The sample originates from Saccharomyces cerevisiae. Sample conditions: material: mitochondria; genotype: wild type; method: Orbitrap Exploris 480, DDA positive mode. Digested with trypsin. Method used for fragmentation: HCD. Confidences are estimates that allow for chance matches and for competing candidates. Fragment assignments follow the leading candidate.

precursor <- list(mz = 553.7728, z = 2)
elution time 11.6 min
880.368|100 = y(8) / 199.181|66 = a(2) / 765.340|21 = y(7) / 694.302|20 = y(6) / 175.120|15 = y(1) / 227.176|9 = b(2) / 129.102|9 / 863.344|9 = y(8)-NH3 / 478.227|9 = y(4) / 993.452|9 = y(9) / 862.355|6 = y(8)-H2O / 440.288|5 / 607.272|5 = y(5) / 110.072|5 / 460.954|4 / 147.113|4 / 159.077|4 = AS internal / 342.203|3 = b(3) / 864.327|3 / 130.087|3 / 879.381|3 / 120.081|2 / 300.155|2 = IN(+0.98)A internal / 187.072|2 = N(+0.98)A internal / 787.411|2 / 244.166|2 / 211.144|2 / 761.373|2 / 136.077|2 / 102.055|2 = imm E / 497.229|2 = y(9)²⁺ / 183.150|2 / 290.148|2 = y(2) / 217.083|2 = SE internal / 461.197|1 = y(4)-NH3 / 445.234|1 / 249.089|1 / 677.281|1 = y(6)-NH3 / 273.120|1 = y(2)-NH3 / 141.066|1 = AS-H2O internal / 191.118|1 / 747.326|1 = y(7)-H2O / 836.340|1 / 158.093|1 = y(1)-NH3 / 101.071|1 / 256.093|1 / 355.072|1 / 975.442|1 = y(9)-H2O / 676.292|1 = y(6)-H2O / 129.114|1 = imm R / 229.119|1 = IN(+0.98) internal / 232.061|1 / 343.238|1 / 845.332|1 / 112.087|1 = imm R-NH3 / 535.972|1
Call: LIN(+0.98)ASESTDR (confidence 0.99)
PTMs: deamidation on N3; Precursor mass error: +5.3 ppm; Bonds covered: 8 of 9; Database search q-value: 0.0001; Organism: Saccharomyces cerevisiae; Measured neutral mass: 1105.531 Da; Order taken from the database: S7-T8